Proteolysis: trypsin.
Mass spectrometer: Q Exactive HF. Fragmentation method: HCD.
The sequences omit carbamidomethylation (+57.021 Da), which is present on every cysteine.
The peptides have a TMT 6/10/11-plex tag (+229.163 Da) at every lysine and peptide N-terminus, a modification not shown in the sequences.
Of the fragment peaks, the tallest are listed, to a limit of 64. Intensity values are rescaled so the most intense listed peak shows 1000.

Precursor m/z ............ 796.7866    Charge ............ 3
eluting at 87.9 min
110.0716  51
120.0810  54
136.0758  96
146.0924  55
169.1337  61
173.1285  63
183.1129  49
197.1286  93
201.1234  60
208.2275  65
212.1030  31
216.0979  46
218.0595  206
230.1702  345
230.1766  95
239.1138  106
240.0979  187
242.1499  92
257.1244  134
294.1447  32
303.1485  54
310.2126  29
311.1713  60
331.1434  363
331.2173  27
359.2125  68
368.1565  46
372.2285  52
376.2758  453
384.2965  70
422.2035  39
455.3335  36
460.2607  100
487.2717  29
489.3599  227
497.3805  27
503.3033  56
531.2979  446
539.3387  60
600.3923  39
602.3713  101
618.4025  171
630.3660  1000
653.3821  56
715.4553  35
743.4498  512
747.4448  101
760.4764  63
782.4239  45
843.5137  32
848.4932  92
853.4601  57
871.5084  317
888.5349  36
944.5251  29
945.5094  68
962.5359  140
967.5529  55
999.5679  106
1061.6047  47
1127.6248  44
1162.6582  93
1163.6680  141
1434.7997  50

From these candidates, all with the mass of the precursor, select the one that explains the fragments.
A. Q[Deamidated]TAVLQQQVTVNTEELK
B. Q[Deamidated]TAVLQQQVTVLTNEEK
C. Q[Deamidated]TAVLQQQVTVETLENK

Answer: A, Q[Deamidated]TAVLQQQVTVNTEELK.

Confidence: 0.99
Fragment assignments: int VT-CO 173.1285; int VT-H2O 183.1129; int VT 201.1234; int NT 216.0979; tag ion 230.1702; int LQ 242.1499; int QQ 257.1244; a1 331.2173; b1 359.2125; y1 376.2758; b2 460.2607; y2 489.3599; a3 503.3033; b3 531.2979; y3-H2O 600.3923; a4 602.3713; y3 618.4025; b4 630.3660; a5 715.4553; b5 743.4498; y4 747.4448; a6 843.5137; y5 848.4932; b6 871.5084; y6-H2O 944.5251; y6-NH3 945.5094; y6 962.5359; b7 999.5679; y7 1061.6047; b8 1127.6248; y8 1162.6582